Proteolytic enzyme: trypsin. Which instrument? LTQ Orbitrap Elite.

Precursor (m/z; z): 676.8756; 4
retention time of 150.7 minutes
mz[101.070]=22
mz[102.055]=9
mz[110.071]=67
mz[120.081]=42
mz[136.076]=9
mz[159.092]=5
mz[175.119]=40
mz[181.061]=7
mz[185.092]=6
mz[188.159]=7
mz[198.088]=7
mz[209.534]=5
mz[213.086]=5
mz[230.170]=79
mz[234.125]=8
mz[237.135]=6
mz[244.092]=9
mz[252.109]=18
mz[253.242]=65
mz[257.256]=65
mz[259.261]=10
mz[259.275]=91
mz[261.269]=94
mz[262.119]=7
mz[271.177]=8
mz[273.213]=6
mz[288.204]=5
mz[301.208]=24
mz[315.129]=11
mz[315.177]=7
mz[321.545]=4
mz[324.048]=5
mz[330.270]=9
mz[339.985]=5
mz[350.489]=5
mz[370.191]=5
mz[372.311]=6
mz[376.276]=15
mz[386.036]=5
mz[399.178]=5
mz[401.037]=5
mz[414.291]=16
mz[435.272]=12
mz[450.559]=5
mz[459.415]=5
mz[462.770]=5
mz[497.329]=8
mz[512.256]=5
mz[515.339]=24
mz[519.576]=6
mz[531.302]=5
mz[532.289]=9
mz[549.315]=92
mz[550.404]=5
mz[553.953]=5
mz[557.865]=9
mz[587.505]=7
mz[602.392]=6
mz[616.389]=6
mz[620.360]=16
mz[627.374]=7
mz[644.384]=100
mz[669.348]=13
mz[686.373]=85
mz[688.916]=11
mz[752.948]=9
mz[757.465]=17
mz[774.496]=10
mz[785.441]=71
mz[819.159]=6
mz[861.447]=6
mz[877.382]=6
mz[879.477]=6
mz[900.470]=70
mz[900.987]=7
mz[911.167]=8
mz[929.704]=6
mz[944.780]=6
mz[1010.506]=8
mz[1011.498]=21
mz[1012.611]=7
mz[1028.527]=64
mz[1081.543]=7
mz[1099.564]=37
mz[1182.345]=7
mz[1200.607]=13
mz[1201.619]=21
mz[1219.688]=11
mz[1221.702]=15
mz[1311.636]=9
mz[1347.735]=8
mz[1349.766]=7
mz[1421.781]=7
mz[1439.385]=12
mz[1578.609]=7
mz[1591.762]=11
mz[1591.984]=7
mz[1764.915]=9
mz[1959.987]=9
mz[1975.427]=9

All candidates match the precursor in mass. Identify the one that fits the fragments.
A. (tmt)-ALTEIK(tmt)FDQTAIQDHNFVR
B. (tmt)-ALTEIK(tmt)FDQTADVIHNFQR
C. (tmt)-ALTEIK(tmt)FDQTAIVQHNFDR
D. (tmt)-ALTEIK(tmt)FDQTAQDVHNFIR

D, sequence (tmt)-ALTEIK(tmt)FDQTAQDVHNFIR. b and y ions matched to peaks: 12 for A, 12 for B, 12 for C and 18 for D.

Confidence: 0.99
Peak annotations: {"b4": 644.384, "y4": 549.315, "y5": 686.373, "cleaved tag": 230.170, "y6": 785.441, "y7": 900.470, "imm. H": 110.071, "y8": 1028.527, "imm. F": 120.081, "y1": 175.119, "y9": 1099.564, "b3": 515.339, "b1": 301.208, "imm. Q": 101.070, "y8-NH3": 1011.498, "HN internal": 252.109, "b5": 757.465, "b2": 414.291, "K(tmt)FD internal": 620.360, "y5-NH3": 669.348, "y10": 1200.607, "y3": 435.272, "AQD internal": 315.129, "b8++": 688.916, "b9++": 752.948, "b6++": 557.865, "y4-NH3": 532.289, "y11-NH3": 1311.636, "DQ internal": 244.092, "imm. E": 102.055, "y2-NH3": 271.177, "b3-H2O": 497.329, "NF-CO internal": 234.125, "NF internal": 262.119, "a4": 616.389, "VH internal": 237.135, "a1": 273.213, "y4-H2O": 531.302, "HNF internal": 399.178, "y2": 288.204}